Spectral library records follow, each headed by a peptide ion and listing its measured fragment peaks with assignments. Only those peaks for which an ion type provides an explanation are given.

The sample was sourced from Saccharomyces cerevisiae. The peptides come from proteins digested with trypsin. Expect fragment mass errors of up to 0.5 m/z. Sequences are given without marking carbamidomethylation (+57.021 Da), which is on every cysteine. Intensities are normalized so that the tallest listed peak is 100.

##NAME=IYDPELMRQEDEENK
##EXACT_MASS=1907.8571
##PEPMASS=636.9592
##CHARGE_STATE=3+
# m/z	intensidad [%]	asignación
249.20	28	a2
277.20	9	b2
392.22	20	b3
393.23	6	b3 iso1
506.94	11	y12^3
519.28	5	y4
589.80	2	y9^2
618.28	2	b5
634.31	2	y5
646.34	5	y10^2
710.86	10	y11^2
759.38	74	y12^2
816.90	100	y13^2
898.43	32	y14^2
How sure: 0.99

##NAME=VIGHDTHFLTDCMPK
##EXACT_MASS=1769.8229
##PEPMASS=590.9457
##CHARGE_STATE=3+
# m/z	intensidad [%]	asignación
244.21	11	y2
407.28	12	b4
454.26	17	b8^2
506.28	21	y8^2
520.61	91	y13^3
535.28	18	y4
558.30	92	y14^3
625.32	35	y10^2
650.31	29	y5
682.84	16	y11^2
690.01	50	b12-18^2
751.35	100	y6
760.42	19	b7
779.88	78	y13^2
836.43	25	y14^2
864.43	50	y7
1011.51	15	y8
How sure: 0.99

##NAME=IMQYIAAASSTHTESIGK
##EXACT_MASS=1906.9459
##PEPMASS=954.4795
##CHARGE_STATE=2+
# m/z	intensidad [%]	asignación
204.17	16	y2
217.18	18	a2
245.18	40	b2
317.26	47	y3
345.22	16	a3
373.23	90	b3
374.24	18	b3 iso1
404.29	13	y4
508.30	50	a4
519.27	11	b4-17
536.29	56	b4
630.35	12	y13^2
634.38	45	y6
635.33	12	y6 iso1
649.37	100	b5
686.89	21	y14^2
720.41	51	b6
721.41	15	b6 iso1
771.44	13	y7
774.42	25	b7-17
791.44	22	b7
844.43	16	b8-18
862.48	14	b8
1046.53	13	y10
1117.59	14	y11
How sure: 0.99